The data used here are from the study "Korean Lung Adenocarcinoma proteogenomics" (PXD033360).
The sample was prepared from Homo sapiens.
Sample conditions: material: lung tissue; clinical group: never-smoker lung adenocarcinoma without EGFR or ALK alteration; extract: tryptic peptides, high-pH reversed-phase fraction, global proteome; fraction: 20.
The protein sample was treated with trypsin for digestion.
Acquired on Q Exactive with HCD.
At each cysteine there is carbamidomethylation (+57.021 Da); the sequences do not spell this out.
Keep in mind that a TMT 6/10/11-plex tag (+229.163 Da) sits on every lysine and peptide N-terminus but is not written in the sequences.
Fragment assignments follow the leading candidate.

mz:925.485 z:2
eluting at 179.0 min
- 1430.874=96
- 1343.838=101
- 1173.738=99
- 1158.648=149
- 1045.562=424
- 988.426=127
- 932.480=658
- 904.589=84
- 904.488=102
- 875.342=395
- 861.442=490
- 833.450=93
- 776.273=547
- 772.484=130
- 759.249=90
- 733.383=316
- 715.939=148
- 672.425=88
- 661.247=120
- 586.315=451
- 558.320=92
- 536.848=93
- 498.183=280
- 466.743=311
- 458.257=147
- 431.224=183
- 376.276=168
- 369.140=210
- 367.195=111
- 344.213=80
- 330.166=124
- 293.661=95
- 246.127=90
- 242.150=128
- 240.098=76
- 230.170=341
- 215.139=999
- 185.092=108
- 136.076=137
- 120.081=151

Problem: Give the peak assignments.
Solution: 120.081 = imm F, 136.076 = imm Y, 215.139 = y2, 230.170 = intact tag, 242.150 = int LQ, 330.166 = y3, 344.213 = b1, 458.257 = b2, 558.320 = a3, 586.315 = b3, 733.383 = b4, 833.450 = a5, 861.442 = b5, 904.488 = a6, 932.480 = b6, 1045.562 = b7, 1158.648 = b8

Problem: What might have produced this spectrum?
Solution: NNQFQALLQYADPV - 0.99

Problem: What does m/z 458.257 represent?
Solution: Assignment for m/z 458.257: b2, i.e. the first 2 residues (NN), charge 1+.